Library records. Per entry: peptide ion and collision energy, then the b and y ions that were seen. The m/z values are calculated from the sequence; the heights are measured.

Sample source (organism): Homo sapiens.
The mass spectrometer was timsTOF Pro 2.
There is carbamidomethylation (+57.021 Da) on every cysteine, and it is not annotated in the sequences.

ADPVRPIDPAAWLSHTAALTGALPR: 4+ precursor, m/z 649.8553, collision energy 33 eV
272.172 <736> <y2>
385.256 <443> <y3>
432.732 <678> <b8^2>
456.293 <784> <y4>
513.314 <804> <y5>
552.296 <999> <b11^2>
554.317 <541> <y11^2>
597.833 <828> <y12^2>
614.362 <546> <y6>
727.446 <687> <y7>
747.415 <370> <y14^2>
749.430 <278> <b7>
782.933 <707> <y15^2>
798.483 <443> <y8>
818.452 <682> <y16^2>
864.447 <375> <b16^2>
864.457 <507> <b8>
866.978 <219> <y17^2>
869.520 <224> <y9>
924.492 <843> <y18^2>
970.568 <263> <y10>
992.026 <702> <b19^2>
1103.584 <731> <b11>
1106.579 <419> <b22^2>

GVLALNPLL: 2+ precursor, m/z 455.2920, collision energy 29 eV
341.218 <885> <b4>
342.239 <715> <y3>
454.302 <557> <b5>
456.282 <999> <y4>
568.345 <613> <b6>
665.398 <424> <b7>

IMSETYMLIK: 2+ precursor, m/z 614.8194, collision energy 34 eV
373.281 <794> <y3>
504.321 <211> <y4>
562.254 <677> <b5>
667.385 <571> <y5>
725.317 <800> <b6>
768.432 <726> <y6>
897.475 <391> <y7>
984.507 <999> <y8>
1115.547 <304> <y9>

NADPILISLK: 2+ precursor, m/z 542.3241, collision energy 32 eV
260.197 <180> <y2>
301.114 <229> <b3>
347.229 <259> <y3>
398.167 <140> <b4>
460.313 <192> <y4>
573.397 <354> <y5>
624.335 <188> <b6>
686.481 <390> <y6>
783.534 <999> <y7>
824.451 <636> <b8>
898.561 <447> <y8>
969.598 <85> <y9>

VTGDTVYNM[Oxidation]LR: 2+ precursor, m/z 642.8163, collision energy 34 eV
373.172 <367> <b4>
435.238 <730> <y3>
474.219 <412> <b5>
549.281 <779> <y4>
573.288 <371> <b6>
712.345 <999> <y5>
736.351 <693> <b7>
811.413 <457> <y6>
912.461 <608> <y7>
1027.488 <498> <y8>
1084.509 <432> <y9>
1185.557 <375> <y10>

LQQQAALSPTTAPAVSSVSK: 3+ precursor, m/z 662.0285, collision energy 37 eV
234.145 <459> <y2>
242.150 <479> <b2>
420.245 <310> <y4>
423.240 <417> <y9^2>
498.267 <555> <b4>
507.277 <218> <y5>
524.288 <390> <y11^2>
569.304 <781> <b5>
572.814 <639> <y12^2>
606.346 <723> <y6>
616.330 <463> <y13^2>
640.341 <314> <b6>
677.383 <517> <y7>
708.391 <536> <y15^2>
753.425 <999> <b7>
774.436 <524> <y8>
840.457 <440> <b8>
845.473 <440> <y9>
946.520 <463> <y10>
1047.568 <191> <y11>
1144.621 <348> <y12>
1231.653 <237> <y13>

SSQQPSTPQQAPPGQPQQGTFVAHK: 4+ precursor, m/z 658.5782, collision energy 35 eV
303.130 <539> <b3>
355.209 <847> <y3>
380.211 <604> <y7^2>
431.188 <794> <b4>
556.796 <650> <y10^2>
702.393 <999> <y6>
716.321 <522> <b7>
746.389 <773> <y14^2>
759.415 <613> <y7>
887.473 <654> <y8>
958.492 <514> <y18^2>
1112.585 <448> <y10>

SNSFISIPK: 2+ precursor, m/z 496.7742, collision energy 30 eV
244.166 <519> <y2>
444.282 <684> <y4>
557.366 <999> <y5>
704.434 <561> <y6>
791.466 <161> <y7>

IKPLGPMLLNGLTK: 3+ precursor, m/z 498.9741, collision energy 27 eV
242.186 <699> <b2>
418.266 <964> <y4>
509.345 <757> <b5>
532.309 <849> <y5>
627.368 <728> <y12^2>
645.393 <912> <y6>
691.415 <785> <y13^2>
758.477 <999> <y7>
850.522 <641> <b8>
889.518 <612> <y8>
1043.592 <843> <y10>

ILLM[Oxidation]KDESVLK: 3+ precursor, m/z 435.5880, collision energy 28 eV
260.197 <268> <y2>
483.252 <513> <y8^2>
539.794 <999> <y9^2>
575.340 <508> <y5>
596.336 <483> <y10^2>
690.367 <323> <y6>
818.462 <348> <y7>
946.491 <201> <b8>
965.497 <254> <y8>

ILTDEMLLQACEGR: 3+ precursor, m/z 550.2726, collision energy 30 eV
361.183 <754> <y3>
521.214 <999> <y4>
572.293 <838> <b5>
592.251 <606> <y5>
703.333 <419> <b6>
720.309 <400> <y6>
816.417 <303> <b7>
833.393 <960> <y7>